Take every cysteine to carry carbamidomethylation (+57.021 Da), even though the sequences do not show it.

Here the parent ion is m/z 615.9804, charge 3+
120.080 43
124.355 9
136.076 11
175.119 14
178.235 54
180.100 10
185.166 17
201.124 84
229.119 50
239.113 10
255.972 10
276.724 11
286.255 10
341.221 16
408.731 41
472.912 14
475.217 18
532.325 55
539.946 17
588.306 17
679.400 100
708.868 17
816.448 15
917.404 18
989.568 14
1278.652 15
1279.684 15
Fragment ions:
175.119: y1 +R
532.325: y4 +FLP
679.400: y5 +F
816.448: y6 +H
408.731: y6^2+
539.946: y13^3+
229.119: b2 +DL
917.404: b8
201.124: a2
239.113: internal-TH
120.080: immonium F
136.076: immonium Y
Top candidate: DLTTHGYEIHFFLPR (prob. 99%)
Modifications: none
Elemental formula: C87H124N22O23
Source protein: GDP-fucose protein O-fucosyltransferase 2 (LOC113492331, A0A7E5VBC9)
Position in protein: 316-330

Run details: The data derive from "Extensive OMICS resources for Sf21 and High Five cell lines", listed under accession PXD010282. Organisms in this study: Spodoptera frugiperda and Trichoplusia ni. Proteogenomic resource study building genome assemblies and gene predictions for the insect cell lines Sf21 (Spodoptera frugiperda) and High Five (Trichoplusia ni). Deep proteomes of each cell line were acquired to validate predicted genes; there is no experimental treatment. Conditions of this sample: strain: High Five; material: cells; extract: tryptic peptides, high pH reversed-phase prefractionated; method: MaxQuant Andromeda peak list, HCD FTMS. Cleavage enzyme: trypsin. Fragments with a clear isotope pattern were recalculated as singly charged ions.